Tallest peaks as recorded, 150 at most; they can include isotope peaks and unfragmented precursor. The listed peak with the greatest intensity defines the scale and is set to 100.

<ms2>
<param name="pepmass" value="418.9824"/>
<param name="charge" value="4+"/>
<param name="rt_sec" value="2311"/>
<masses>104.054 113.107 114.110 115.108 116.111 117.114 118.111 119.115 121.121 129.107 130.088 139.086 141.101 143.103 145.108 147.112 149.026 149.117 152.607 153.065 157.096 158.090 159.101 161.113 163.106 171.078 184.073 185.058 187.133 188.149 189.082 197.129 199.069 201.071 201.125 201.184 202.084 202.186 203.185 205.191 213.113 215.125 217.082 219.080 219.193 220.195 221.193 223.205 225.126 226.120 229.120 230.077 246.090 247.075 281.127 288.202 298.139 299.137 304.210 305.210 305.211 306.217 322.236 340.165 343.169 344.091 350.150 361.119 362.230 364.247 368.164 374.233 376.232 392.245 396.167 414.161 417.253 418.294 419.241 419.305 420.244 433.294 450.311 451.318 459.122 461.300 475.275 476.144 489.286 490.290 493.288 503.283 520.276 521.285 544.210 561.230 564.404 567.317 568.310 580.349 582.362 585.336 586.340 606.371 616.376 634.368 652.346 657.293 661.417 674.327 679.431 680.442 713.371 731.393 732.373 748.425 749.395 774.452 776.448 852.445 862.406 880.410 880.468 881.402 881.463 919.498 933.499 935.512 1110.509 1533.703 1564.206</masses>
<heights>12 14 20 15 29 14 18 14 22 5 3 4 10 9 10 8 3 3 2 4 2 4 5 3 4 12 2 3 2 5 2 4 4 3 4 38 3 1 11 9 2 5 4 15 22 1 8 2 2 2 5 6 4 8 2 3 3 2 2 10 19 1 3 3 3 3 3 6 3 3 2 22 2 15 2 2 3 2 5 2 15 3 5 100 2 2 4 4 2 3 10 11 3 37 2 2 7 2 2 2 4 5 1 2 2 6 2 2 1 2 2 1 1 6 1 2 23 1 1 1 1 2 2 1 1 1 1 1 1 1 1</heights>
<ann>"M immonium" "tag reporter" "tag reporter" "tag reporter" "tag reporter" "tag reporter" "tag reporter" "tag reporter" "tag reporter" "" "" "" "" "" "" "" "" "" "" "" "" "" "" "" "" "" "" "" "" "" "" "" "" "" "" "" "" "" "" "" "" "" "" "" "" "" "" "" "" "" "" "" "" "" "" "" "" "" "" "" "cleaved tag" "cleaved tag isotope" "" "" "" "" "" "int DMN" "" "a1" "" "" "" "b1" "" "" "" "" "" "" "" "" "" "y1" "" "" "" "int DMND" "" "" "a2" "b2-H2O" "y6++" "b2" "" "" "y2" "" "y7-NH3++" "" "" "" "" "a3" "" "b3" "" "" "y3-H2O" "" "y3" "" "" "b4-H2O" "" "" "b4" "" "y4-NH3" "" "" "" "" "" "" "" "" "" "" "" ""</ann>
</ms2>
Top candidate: (itraq8)-SEIDMNDIK(itraq8), probability 0.99
Calculated mass: 1671.8963 Da | Explained intensity: 50% | Bonds covered: 7 of 8 | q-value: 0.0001 | Source protein: Annexin A1 (ANXA1, P04083) | Observed mass: 1671.900 Da

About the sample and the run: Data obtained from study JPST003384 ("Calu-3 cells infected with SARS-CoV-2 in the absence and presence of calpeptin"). The sample derives from Homo sapiens. Cell lysate proteins digested and fractionated (apparently cation exchange, CEX fractions); 85 min LC gradient on a TripleTOF 5600. Sample details: strain: Calu-3; material: cells. The protease here was trypsin. Data were collected on TripleTOF 5600.